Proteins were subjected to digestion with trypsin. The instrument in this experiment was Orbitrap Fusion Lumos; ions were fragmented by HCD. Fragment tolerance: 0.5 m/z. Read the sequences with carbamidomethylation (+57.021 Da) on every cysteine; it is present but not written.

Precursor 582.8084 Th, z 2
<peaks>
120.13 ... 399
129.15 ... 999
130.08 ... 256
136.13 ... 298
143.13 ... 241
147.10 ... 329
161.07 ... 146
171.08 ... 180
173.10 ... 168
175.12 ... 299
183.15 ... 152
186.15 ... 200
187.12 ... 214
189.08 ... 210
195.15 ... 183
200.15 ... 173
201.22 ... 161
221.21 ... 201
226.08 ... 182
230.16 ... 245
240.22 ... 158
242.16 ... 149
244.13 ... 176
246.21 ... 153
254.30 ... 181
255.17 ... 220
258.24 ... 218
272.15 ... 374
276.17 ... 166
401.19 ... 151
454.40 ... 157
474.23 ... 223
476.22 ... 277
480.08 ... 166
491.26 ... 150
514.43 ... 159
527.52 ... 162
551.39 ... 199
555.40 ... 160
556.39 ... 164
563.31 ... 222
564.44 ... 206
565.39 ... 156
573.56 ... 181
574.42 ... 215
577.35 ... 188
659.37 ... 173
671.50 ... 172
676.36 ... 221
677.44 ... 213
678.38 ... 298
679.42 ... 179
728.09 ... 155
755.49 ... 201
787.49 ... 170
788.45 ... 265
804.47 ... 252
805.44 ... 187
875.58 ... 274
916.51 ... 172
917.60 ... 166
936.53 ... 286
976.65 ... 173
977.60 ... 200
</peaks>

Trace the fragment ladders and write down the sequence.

The precursor m/z of 582.8084 at charge 2+ translates to a neutral mass of 1163.602 Da.

y ladder as read from the C-terminus, with water plus a proton (19.018) as the base:
y1 147.10: +128.08 = K/Q
y2 276.17: +129.07 = E
y4 476.22: +200.05 = maybe A + E, or L/I + S, or T + V; order not shown
y5 563.31: +87.09 = S
y6 676.36: +113.05 = L/I
y7 804.47: +128.11 = K/Q
y8 875.58: +71.11 = A
y9 976.65: +101.07 = T
Remainder from the last y ion to MH+: 187.96 = maybe G + M, or S + T; order not shown

Putting the steps together: <gap 187.96>TA(K/Q)LS<gap 200.05>E(K/Q). This is not a full sequence. Mass does not tell L from I, so L stands for either.

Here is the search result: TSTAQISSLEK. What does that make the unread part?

The gap of 187.96 is TS, calculated 188.080.
The gap of 200.05 is SL, calculated 200.116.
The whole peptide comes to 1163.603 Da, against 1163.602 measured.

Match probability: 0.99
Peak assignments: 129.15 y1-H2O+, 147.10 y1+, 161.07 a2+, 171.08 b2-H2O+, 189.08 b2+, 272.15 b3-H2O+, 276.17 y2+, 476.22 y4+, 563.31 y5+, 659.37 y6-NH3+, 676.36 y6+, 804.47 y7+, 875.58 y8+, 976.65 y9+